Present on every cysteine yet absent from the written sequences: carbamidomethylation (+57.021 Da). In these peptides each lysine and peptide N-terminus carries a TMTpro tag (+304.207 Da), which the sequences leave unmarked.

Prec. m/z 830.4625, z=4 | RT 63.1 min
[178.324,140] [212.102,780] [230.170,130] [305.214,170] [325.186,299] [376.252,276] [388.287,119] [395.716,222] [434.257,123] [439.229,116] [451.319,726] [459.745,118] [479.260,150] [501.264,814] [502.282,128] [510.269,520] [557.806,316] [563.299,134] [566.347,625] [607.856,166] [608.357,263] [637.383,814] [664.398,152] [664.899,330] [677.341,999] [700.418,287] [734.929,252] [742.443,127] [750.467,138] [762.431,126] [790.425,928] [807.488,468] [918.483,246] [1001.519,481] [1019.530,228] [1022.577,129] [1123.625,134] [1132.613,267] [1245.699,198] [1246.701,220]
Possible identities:
#1 EENIQTLLINPNIATVQTSQGLADK, confident
Calculated monoisotopic mass: 3317.8328 Da
Error: -3.6 ppm
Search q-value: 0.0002
Protein match: Multifunctional protein CAD (CAD, P27708)
Protein's organism: Homo sapiens
Measured neutral mass: 3317.821 Da
Identified fragments:
mz,ion
451.32,y1
566.35,y2
637.38,y3
750.47,y4
807.49,y5
1022.58,y7
1123.63,y8
434.26,b1
563.30,b2
677.34,b3
790.43,b4
918.48,b5
1019.53,b6
1132.61,b7
1245.70,b8
1001.52,b6-H2O
762.43,a4
212.10,internal NP
325.19,internal INP
439.23,internal INPN
305.21,tag ion
1246.70,b8 13C

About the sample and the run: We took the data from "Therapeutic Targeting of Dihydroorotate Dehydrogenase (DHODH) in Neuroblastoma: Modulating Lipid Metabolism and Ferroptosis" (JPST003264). The sample was obtained from Homo sapiens. Cells lysed in SDC/SLS phase-transfer buffer, reduced, alkylated, Lys-C/trypsin digested, TMTpro 18-plex labelled, pooled, high-pH reversed-phase fractionated into 8 fractions; nano-LC C18 50 min gradient, Orbitrap Fusion Lumos DDA HCD MS2. The digest was prepared with trypsin. Spectra were acquired by HCD fragmentation; the instrument was Orbitrap Fusion Lumos.